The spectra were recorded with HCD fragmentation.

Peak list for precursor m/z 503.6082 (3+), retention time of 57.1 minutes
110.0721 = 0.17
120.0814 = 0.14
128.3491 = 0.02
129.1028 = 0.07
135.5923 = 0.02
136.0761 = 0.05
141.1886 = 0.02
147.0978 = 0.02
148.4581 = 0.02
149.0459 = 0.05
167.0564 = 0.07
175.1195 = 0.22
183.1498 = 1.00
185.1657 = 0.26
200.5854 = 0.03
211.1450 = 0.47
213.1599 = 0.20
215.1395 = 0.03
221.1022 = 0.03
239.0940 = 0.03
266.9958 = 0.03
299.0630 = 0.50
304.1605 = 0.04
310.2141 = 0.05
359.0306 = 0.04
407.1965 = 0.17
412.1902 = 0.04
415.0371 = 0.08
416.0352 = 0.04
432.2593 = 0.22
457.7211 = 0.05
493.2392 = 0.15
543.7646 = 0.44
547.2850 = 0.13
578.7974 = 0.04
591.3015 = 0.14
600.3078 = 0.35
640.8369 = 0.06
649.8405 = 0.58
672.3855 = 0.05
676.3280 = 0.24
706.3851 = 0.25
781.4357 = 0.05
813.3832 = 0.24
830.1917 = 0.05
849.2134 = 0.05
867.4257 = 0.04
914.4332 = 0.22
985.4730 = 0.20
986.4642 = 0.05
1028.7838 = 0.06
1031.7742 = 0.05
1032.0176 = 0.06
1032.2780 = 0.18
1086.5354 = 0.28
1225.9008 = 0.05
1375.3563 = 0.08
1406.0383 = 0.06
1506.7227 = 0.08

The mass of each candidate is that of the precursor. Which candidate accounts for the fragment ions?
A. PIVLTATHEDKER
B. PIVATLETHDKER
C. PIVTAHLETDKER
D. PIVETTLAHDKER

Candidate A, PIVLTATHEDKER. b and y ions matched in the spectrum: 17 for A, 11 for B, 9 for C and 9 for D.

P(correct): 99%
Labelled peaks:
imm(H): 110.07
y1: 175.12
a2: 183.15
internal IV-CO: 185.17
b2: 211.15
internal IV: 213.16
internal LT: 215.14
y2: 304.16
b3: 310.21
y6^2: 407.20
y3: 432.26
y7^2: 457.72
y8^2: 493.24
y9^2: 543.76
y4: 547.29
y10-H2O^2: 591.30
y10^2: 600.31
y11-H2O^2: 640.84
y11^2: 649.84
y5: 676.33
y12^2: 706.39
y6: 813.38
y7: 914.43
y8: 985.47